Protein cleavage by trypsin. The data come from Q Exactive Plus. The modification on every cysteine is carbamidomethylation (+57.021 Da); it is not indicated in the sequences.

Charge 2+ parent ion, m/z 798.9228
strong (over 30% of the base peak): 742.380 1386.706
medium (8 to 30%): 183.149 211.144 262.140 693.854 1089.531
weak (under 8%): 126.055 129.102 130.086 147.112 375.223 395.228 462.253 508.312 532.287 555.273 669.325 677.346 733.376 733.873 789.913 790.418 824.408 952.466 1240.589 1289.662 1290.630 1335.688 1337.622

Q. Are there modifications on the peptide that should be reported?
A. No.

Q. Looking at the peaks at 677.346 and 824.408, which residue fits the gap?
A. Observed difference: 147.062. Matching residue: phenylalanine (F). Residue mass: 147.068.

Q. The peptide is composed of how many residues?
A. The peptide has 14 residues.

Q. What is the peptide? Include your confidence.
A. IPPSIHQFSQSLDK (99%)

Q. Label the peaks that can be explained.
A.
147.112 y1
262.140 y2
375.223 y3
462.253 y4
677.346 y6
824.408 y7
952.466 y8
1089.531 y9
1386.706 y12
693.854 y12++
742.380 y13++
211.144 b2
395.228 b4
508.312 b5
129.102 y1-H2O
130.086 y1-NH3
733.376 y13-H2O++
733.873 y13-NH3++
183.149 a2
789.913 parent-H2O++
532.287 internal PPSIH
790.418 parent-H2O++ isotope

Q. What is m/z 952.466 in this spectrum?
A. Ion y8 is the peak at m/z 952.466: the last 8 residues (QFSQSLDK), charge 1+.

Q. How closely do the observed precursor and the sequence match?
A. By calculation the m/z is 798.9227, which means an error of +0.2 ppm.